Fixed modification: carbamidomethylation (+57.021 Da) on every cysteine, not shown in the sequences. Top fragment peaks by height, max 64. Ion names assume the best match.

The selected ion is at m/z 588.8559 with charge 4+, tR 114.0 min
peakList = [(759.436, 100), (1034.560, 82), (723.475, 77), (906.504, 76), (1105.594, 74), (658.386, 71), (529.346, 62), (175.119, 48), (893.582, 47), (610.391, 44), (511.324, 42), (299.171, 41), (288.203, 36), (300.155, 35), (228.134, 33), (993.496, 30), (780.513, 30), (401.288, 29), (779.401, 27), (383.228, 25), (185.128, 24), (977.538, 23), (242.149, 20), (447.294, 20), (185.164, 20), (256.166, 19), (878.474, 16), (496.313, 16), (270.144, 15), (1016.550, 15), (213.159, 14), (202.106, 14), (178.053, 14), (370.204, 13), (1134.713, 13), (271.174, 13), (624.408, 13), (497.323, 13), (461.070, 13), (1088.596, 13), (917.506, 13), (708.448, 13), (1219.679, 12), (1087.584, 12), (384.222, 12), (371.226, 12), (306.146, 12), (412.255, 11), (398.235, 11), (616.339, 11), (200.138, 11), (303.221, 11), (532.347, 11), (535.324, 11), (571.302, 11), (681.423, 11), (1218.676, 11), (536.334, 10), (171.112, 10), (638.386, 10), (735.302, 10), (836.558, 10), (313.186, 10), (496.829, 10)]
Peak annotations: y6 = 759.436, y9 = 1034.560, b7 = 723.475, y7 = 906.504, y10 = 1105.594, y5 = 658.386, y4 = 529.346, y1 = 175.119, b9 = 893.582, b6 = 610.391, GVAA internal = 299.171, y2 = 288.203, GVA internal = 228.134, y3 = 401.288, PTAI internal = 383.228, AI internal = 185.128, y8 = 977.538, QI internal = 242.149, b9(2+) = 447.294, a2 = 185.164, AAI internal = 256.166, PTAII internal = 496.313, PTA internal = 270.144, y9-H2O = 1016.550, b2 = 213.159, b12 = 1134.713, y2-NH3 = 271.174, b13(2+) = 624.408, y10-H2O M+1 = 1088.596, y11 M+1 = 1219.679, y10-H2O = 1087.584, b11(2+) = 532.347, y11 = 1218.676, IG internal = 171.112, b8 = 836.558, AIAG internal = 313.186, b10(2+) = 496.829
Peptide matches:
  LVKPTAIIGVAAIAGAFTEQILR (confident, 99%)
Error: +0.2 ppm; Bond coverage: 18 of 22; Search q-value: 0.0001; Source protein: NADP-dependent malic enzyme, mitochondrial (ME3, Q16798)

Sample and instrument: Source organism: Homo sapiens. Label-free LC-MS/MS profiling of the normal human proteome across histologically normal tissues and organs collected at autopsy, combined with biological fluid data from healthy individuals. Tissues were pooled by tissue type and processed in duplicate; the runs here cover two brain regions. Sample details: material: medulla oblongata; clinical group: normal. Protease for the digest: trypsin. Recorded with HCD fragmentation (instrument: Q Exactive HF).